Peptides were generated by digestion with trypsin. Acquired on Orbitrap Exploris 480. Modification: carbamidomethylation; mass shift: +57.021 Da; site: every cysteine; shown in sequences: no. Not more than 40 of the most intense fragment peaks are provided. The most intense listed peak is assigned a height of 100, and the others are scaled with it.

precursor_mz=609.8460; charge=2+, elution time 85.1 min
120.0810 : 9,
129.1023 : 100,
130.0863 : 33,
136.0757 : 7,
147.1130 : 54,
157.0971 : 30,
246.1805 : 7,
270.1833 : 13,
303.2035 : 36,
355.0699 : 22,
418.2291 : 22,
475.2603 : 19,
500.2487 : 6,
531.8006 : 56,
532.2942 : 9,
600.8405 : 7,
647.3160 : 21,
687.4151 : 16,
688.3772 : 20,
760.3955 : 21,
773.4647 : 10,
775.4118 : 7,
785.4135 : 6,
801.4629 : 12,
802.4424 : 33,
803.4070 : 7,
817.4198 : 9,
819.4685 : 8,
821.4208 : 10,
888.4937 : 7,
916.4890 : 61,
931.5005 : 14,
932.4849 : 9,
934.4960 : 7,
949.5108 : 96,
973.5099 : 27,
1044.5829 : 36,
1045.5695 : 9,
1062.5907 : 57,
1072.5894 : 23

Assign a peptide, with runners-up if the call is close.
GVIFDRIN[Deamidated]GVK 99%

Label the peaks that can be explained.
147.1130	y1
246.1805	y2
303.2035	y3
418.2291	y4
687.4151	y6
802.4424	y7
949.5108	y8
475.2603	y8^2
1062.5907	y9
531.8006	y9^2
157.0971	b2
270.1833	b3
688.3772	b6
801.4629	b7
916.4890	b8
973.5099	b9
130.0863	y1-17
785.4135	y7-17
931.5005	y8-18
932.4849	y8-17
1044.5829	y9-18
1045.5695	y9-17
129.1023	a2
773.4647	a7
888.4937	a8
600.8405	parent-18^2
500.2487	internal-DRIN[Deamidated]
120.0810	F immonium